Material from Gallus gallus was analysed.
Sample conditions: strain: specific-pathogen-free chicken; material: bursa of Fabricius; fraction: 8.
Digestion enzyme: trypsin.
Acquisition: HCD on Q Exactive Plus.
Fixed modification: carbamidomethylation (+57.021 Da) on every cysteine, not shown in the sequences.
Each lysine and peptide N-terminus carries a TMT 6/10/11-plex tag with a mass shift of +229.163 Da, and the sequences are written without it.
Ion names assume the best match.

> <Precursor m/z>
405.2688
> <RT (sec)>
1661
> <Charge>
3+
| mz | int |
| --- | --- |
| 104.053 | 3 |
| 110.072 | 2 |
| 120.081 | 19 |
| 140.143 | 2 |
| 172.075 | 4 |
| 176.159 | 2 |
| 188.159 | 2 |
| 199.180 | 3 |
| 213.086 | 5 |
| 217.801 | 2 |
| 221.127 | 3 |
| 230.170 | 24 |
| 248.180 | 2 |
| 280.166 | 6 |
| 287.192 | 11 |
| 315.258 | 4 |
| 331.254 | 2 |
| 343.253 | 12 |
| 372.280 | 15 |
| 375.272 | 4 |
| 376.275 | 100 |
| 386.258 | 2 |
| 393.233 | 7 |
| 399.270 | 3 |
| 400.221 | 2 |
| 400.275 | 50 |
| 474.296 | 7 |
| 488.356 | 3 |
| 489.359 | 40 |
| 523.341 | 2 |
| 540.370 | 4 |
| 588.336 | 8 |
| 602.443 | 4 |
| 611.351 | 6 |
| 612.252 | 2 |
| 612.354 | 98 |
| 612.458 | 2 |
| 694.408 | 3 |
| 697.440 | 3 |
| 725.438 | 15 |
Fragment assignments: 213.086 is internal PD, 230.170 is cleaved tag, 287.192 is b1, 372.280 is a2, 376.275 is y1, 400.275 is b2, 489.359 is y2, 602.443 is y3, 612.354 is b4, 697.440 is a5, 725.438 is b5
Hits:
1) GLPDLIK, confident
PTMs: only the fixed ones
Molecular formula: C51[13C]8H102N10[15N]2O14
Monoisotopic mass: 1212.7848 Da
Precursor error: -0.2 ppm
Explained intensity: 75%
Backbone bonds with an ion: 5 of 6
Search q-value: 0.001
Observed mass: 1212.785 Da
Order not fixed by the main ion series: P3-D4